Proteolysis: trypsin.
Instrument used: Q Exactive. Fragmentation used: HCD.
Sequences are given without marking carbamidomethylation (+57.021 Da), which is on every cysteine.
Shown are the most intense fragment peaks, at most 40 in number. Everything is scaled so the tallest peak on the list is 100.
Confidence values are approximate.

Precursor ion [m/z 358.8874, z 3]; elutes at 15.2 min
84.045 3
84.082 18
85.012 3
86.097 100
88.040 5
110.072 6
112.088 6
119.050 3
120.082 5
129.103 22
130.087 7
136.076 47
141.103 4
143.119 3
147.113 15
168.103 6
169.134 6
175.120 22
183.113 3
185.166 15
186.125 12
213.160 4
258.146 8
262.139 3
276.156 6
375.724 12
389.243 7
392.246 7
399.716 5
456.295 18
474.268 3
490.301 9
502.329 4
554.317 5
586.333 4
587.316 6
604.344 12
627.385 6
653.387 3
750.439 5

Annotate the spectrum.
  175.120 y1 +R
  627.385 y5
  392.246 y6^2 +R
  456.295 y7^2 +K
  84.045 Imm-E-18
  84.082 Imm-K-17
  86.097 Imm-L/I
  112.088 Imm-R-17
  136.076 Imm-Y

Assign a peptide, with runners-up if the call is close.
- YKRPLIER (0.99)

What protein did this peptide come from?
Ion-translocating oxidoreductase complex subunit C (rnfC, Q1Q5X5, Kuenenia stuttgartiensis), residues 287 to 294.

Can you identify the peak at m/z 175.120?
m/z 175.120 represents y1, namely the last residue (R), charge 1+.

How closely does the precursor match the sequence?
Referenced to the computed m/z of 358.8855, the error is +5.4 ppm.

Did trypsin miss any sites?
Cleavage was missed after K2, for a total of 1.